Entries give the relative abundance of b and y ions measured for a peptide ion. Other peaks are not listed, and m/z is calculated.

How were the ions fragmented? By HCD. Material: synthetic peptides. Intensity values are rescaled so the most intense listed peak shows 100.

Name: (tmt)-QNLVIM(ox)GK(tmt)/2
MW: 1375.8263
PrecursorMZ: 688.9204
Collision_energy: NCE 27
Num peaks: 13
358.229 63 b1
376.276 12 y1
433.297 36 y2
472.272 33 b2
580.333 32 y3
585.356 65 b3
684.424 100 b4
693.417 55 y4
792.485 31 y5
797.508 39 b5
905.569 7 y6
944.544 10 b6
1019.612 22 y7

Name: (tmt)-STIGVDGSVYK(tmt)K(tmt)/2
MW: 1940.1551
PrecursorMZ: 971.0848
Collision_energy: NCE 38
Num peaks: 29
317.202 52 b1
376.276 52 y1
418.250 94 b2
531.334 51 b3
570.363 63 y6++
588.355 62 b4
627.877 6 y7++
677.411 3 y8++
687.424 26 b5
705.922 14 y9++
733.534 42 y2
762.464 11 y10++
783.451 15 b11++
802.451 100 b6
812.987 11 y11++
859.472 8 b7
896.597 46 y3
946.504 24 b8
995.665 15 y4
1045.573 19 b9
1082.697 9 y5
1139.719 93 y6
1208.636 12 b10
1254.746 34 y7
1353.814 8 y8
1410.836 40 y9
1523.920 12 y10
1565.894 6 b11
1624.967 6 y11

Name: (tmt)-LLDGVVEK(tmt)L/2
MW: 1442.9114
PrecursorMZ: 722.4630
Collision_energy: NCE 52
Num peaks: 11
343.254 100 b1
456.338 25 b2
489.360 20 y2
571.365 73 b3
618.402 9 y3
628.387 54 b4
717.471 5 y4
727.455 18 b5
826.524 4 b6
873.561 2 y6
955.566 2 b7